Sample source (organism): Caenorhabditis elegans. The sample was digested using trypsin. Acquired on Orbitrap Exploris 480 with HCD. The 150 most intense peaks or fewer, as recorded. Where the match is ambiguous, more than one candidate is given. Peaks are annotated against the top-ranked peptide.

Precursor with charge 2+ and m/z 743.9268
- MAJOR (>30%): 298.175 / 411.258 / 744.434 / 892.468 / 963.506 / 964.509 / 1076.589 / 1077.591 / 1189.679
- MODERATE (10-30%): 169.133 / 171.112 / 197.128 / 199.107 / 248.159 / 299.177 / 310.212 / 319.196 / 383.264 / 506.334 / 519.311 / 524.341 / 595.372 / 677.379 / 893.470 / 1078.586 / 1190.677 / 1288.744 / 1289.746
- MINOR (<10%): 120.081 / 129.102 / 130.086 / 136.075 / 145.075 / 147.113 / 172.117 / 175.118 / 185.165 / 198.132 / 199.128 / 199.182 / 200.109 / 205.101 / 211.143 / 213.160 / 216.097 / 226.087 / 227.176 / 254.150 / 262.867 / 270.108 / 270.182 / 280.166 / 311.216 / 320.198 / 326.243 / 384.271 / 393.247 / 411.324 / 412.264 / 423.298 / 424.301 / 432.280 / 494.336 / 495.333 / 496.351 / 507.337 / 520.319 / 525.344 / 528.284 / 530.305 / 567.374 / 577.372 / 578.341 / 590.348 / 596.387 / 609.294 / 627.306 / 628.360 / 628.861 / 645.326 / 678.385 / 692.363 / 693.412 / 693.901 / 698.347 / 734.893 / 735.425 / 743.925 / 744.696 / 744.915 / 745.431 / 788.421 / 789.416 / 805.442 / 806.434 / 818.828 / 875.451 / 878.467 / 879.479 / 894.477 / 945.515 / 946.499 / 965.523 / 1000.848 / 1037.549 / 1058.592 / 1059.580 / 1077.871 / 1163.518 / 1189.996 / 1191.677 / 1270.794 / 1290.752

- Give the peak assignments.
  {"129.102": "y1-H2O", "130.086": "y1-NH3", "147.113": "y1", "169.133": "int PV-CO", "171.112": "a2", "172.117": "a2 M+1", "185.165": "int VI-CO", "197.128": "int PV", "198.132": "int PV M+1", "199.107": "b2", "200.109": "b2 M+1", "213.160": "int VI", "216.097": "int SQ", "227.176": "int IL", "248.159": "y2", "270.182": "a3", "280.166": "b3-H2O", "298.175": "b3", "299.177": "b3 M+1", "310.212": "int PVI", "311.216": "int PVI M+1", "319.196": "y3", "320.198": "y3 M+1", "326.243": "int VIL", "383.264": "a4", "384.271": "a4 M+1", "393.247": "b4-H2O", "411.258": "b4", "412.264": "b4 M+1", "432.280": "y4", "496.351": "a5", "506.334": "b5-H2O", "507.337": "b5-H2O M+1", "519.311": "y5", "520.319": "y5 M+1", "524.341": "b5", "525.344": "b5 M+1", "577.372": "b6-H2O", "590.348": "y6", "595.372": "b6", "677.379": "y7", "678.385": "y7 M+1", "743.925": "precursor^2+", "805.442": "y8", "875.451": "y9-NH3", "892.468": "y9", "893.470": "y9 M+1", "894.477": "y9 M+2", "963.506": "y10", "964.509": "y10 M+1", "1037.549": "b11-H2O", "1076.589": "y11", "1077.591": "y11 M+1", "1078.586": "y11 M+2", "1189.679": "y12", "1190.677": "y12 M+1", "1191.677": "y12 M+2", "1288.744": "y13", "1289.746": "y13 M+1", "1290.752": "y13 M+2"}

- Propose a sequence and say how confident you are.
  TPVILASQSASLATK (almost certain)

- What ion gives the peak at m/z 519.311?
  The peak at m/z 519.311 is assigned to y5, which represents the last 5 residues (SLATK), charge 1+.

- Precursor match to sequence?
  Calculated m/z 743.9274 implies an error of -0.8 ppm.